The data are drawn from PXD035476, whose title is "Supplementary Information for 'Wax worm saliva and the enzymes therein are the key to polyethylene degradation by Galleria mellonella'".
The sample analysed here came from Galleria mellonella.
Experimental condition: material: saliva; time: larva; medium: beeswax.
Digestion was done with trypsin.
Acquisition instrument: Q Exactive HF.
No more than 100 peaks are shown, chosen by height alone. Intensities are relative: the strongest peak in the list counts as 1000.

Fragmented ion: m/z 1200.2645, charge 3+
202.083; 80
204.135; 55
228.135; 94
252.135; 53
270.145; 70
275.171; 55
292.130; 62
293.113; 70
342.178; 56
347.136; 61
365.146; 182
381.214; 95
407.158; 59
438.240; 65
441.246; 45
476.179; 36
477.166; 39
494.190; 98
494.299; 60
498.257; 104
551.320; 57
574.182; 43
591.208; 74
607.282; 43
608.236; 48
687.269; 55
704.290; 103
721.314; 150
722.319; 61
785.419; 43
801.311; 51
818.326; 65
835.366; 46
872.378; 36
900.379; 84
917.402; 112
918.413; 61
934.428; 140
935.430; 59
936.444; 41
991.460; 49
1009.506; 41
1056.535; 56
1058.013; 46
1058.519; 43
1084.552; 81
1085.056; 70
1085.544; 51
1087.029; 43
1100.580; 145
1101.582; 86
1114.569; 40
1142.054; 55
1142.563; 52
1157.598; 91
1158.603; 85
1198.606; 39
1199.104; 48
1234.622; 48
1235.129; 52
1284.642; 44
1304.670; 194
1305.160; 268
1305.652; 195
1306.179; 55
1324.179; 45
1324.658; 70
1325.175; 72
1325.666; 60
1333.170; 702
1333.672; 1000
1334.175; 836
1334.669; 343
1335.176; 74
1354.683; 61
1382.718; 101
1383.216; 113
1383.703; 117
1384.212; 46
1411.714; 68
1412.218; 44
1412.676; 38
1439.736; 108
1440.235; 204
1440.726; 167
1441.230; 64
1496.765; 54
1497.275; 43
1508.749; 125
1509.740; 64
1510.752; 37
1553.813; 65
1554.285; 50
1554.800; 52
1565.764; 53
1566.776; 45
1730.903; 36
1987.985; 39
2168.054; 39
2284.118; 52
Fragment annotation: b2 202.083, int. NL 228.135, int. PTA-H2O 252.135, int. PTA 270.145, int. YQ 292.130, int. YE 293.113, int. NLN 342.178, b3-H2O 347.136, b3 365.146, y3 381.214, int. YEN 407.158, int. NLNV 441.246, b4-H2O 476.179, b4-NH3 477.166, b4 494.190, y4 494.299, int. PTALD 498.257, b5-NH3 591.208, b5 608.236, b6-NH3 704.290, b6 721.314, b6 isotope 722.319, y6 785.419, b7-NH3 818.326, b7 835.366, b8-NH3 917.402, b8 934.428, b8 isotope 935.430, y17++ 1084.552, y17++ isotope 1085.056, y9 1100.580, y9 isotope 1101.582, y18++ 1142.054, y18++ isotope 1142.563, y19++ 1198.606, y19++ isotope 1199.104, y21++ 1284.642, y22-H2O++ 1324.179, y22-NH3++ 1324.658, y22++ 1333.170, y22++ isotope 1333.672, y22++ 2nd isotope 1334.175, y22++ 3rd isotope 1334.669, y23++ 1382.718, y23++ isotope 1383.216, y11-NH3 1411.714, y24++ 1439.736, y24++ isotope 1440.235, y24++ 2nd isotope 1440.726, y24++ 3rd isotope 1441.230, y17 2168.054
Interpretation: NSYENLNVPTALDFYQTSLRD[Carbamidomethyl]PAFYQLYAK
Est. probability: 40%
Next best: NSYENLNVPTALD[Carbamidomethyl]FYQTSLRDPAFYQLYAK (prob. 15%)